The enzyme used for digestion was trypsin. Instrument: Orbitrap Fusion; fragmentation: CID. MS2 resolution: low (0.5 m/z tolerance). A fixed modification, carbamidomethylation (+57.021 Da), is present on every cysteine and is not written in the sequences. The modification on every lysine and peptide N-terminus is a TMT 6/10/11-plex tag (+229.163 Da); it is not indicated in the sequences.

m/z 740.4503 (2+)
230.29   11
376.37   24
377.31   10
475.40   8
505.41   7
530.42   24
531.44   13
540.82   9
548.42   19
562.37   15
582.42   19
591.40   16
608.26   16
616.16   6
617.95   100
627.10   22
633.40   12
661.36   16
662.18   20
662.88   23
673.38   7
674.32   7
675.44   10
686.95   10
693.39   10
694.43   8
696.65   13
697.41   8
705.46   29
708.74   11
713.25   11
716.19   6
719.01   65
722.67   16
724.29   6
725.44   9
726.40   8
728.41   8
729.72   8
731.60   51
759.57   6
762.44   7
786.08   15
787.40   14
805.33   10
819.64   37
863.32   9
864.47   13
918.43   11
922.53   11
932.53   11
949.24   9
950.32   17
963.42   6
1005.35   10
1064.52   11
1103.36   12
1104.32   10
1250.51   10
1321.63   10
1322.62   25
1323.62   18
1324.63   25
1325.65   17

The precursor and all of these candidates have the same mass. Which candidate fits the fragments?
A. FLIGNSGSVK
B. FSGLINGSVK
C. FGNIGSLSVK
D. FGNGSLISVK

FGNIGSLSVK, option C. Series b and y, matched ions: 8 for A, 8 for B, 14 for C and 12 for D.

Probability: 0.99
Interpreted peaks:
ion	m/z
y1 +K	376.37
y2 +V	475.40
y3 +S	562.37
y4 +L	675.44
y5 +S	762.44
y6 +G	819.64
y7 +I	932.53
b1 +F	377.31
b3 +GN	548.42
b4 +I	661.36
b3-H2O	530.42
a4	633.40
parent-H2O^2	731.60